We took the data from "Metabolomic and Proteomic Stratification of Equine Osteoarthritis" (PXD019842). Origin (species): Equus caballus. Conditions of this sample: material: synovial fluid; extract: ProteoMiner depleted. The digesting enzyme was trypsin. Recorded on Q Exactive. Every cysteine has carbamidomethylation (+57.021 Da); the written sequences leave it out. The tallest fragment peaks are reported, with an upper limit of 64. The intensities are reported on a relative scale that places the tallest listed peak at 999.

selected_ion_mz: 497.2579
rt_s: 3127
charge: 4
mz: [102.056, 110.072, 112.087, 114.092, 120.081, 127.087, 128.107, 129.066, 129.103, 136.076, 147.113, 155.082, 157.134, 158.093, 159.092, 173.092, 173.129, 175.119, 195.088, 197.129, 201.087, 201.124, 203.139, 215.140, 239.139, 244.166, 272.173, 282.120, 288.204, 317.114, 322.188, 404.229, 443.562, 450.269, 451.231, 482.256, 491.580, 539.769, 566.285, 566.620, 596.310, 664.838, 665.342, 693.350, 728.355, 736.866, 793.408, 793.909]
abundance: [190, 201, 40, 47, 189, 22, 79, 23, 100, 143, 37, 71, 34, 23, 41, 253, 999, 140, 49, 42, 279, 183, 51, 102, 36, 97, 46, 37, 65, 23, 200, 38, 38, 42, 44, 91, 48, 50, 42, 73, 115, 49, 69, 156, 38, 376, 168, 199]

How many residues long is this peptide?
17 amino acid residues.

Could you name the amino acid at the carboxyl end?
Arginine, written R.

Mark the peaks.
ion	m/z
a2+	173.129
y12++	736.866
internal AE	201.087
internal AE-CO	173.092
imm. H	110.072
y2+	322.188
y13++ 13C	793.909
imm. E	102.056
imm. F	120.081
b2+	201.124
y13++	793.408
y11++	693.350
y1+	175.119
y9++	596.310
a3+	244.166
y7++	482.256
y10++ 13C	665.342
y8++	539.769
y10++	664.838
internal GH	195.088
y12+++	491.580
y3+	451.231
imm. R-NH3	112.087
y12-NH3++	728.355
y10+++	443.562
internal SGH	282.120
y1-NH3+	158.093

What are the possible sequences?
{"SLAELSGHLDRQVEEFR": "almost certain, 99%"}